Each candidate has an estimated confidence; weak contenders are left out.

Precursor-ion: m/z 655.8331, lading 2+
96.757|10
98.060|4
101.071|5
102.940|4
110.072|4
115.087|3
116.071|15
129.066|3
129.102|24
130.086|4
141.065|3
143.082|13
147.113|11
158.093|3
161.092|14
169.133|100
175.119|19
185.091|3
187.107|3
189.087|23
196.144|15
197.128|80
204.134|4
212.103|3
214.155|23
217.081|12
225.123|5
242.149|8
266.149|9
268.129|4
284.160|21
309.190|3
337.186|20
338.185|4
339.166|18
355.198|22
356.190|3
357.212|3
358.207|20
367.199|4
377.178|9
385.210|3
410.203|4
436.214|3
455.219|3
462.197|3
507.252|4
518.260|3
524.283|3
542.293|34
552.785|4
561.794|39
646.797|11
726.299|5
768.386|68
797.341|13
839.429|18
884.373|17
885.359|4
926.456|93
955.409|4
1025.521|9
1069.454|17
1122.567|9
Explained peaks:
129.10 y1-H2O
130.09 y1-NH3
147.11 y1
161.09 a2
189.09 b2
266.15 int PVS-H2O
268.13 b3-H2O
284.16 int PVS
355.20 int PVSA
357.21 a4
358.21 y3
367.20 b4-H2O
385.21 b4
455.22 y9-NH3 2+
524.28 y5-H2O
542.29 y5
552.79 y11-H2O 2+
561.79 y11 2+
768.39 y7
839.43 y8
926.46 y9
1025.52 y10
1122.57 y11
Sequence: STPVSAPEPSPNK, near certain
Modified residues: none
Calculated monoisotopic mass: 1309.6514 Da
Mass error: +0.2 ppm
Bonds covered: 8 of 12
From protein: U2 snRNP-associated SURP motif-containing protein (TRIADDRAFT_51296, B3RIF0)
Location: 119-131
Measured neutral mass: 1309.652 Da

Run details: The sample was prepared from Trichoplax sp. H2. Sample conditions: material: whole animals. Cleavage enzyme: trypsin. Instrument: Q Exactive; fragmentation: HCD.